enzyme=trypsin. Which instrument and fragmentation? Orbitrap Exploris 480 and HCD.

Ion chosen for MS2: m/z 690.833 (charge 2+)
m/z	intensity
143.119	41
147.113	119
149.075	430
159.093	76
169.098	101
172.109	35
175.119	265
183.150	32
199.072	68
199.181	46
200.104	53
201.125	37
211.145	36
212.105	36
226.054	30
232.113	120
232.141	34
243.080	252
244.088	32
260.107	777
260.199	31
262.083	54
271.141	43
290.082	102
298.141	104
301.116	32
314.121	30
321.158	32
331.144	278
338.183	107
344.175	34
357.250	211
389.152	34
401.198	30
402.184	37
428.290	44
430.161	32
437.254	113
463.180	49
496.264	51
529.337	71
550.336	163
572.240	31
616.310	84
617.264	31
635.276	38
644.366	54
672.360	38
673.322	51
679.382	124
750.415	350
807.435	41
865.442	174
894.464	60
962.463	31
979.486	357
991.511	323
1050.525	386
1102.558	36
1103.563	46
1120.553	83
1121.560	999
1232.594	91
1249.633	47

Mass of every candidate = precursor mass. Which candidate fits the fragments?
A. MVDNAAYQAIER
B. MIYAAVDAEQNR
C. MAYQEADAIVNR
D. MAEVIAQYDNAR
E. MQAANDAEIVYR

E (MQAANDAEIVYR).

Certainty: very high, 99%
Assignments: int. QA-CO at 172.109, y1 at 175.119, int. QA at 200.104, a2 at 232.113, b2-NH3 at 243.080, b2 at 260.107, int. QAA at 271.141, int. AND at 301.116, b3-NH3 at 314.121, y2-NH3 at 321.158, b3 at 331.144, y2 at 338.183, b4 at 402.184, int. NDAE at 430.161, y3 at 437.254, y4 at 550.336, y11-H2O 2+ at 616.310, y5 at 679.382, y6 at 750.415, y7 at 865.442, y8-NH3 at 962.463, y8 at 979.486, y9 at 1050.525, y10 at 1121.560, y11-NH3 at 1232.594
Apparently also in the isolation window: VC(cam)EPSYDTAPLK/2 at m/z 690.33, with y1 at 147.113, y2 at 260.199, y3 at 357.250, b3 at 389.152, y4 at 428.290, y5 at 529.337, y6 at 644.366, y8 at 894.464, y9 at 991.511, y10 at 1120.553